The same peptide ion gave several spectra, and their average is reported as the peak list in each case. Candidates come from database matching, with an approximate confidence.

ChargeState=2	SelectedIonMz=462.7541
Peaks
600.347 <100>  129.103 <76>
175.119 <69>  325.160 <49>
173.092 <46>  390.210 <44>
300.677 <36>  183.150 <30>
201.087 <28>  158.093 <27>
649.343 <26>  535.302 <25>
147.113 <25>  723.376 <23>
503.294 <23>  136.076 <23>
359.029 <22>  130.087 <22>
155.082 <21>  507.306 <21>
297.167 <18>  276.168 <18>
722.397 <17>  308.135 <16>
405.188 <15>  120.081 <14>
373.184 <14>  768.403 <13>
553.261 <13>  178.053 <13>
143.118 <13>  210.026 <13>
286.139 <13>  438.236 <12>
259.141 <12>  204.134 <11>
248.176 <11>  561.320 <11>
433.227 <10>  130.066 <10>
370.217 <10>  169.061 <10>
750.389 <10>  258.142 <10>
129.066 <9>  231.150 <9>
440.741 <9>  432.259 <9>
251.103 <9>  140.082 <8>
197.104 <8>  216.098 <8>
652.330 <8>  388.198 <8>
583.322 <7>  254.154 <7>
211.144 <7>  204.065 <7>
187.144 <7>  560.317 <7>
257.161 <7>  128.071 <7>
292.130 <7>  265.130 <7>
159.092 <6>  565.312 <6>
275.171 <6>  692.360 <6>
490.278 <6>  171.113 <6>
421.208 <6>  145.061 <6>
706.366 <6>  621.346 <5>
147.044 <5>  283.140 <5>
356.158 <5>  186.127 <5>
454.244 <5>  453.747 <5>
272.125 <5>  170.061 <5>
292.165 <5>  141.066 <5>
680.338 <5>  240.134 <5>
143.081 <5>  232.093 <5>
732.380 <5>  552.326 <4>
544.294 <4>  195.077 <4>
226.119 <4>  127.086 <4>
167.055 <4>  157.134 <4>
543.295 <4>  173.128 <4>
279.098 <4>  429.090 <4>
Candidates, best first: {"Q(-17.03)GRPINTR": "99%"}
Chemical formula: C38H65N15O12 | Intensity explained: 47% | Backbone bonds with an ion: 6 of 7 | Stretches of unproven order: Q1-G2
Peak labels:
a2+	141.07
y1-NH3+	158.09
b2+	169.06
y1+	175.12
internal PI-CO	183.15
internal PI	211.14
internal NT	216.10
y2-NH3+	259.14
y2+	276.17
y5-NH3++	292.17
a3+	297.17
y5++	300.68
b3-NH3+	308.14
b3+	325.16
y6-NH3++	370.22
y3-NH3+	373.18
y3+	390.21
b4-NH3+	405.19
precursor-H2O++	453.75
precursor-NH3++	454.24
y4+	503.29
a5+	507.31
b5+	535.30
y5-NH3+	583.32
y5+	600.35
a6+	621.35
b6+	649.34
a7+	722.40
b7-H2O+	732.38
b7+	750.39

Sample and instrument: The sample analysed here came from Escherichia coli. The experiment used HCD for fragmentation.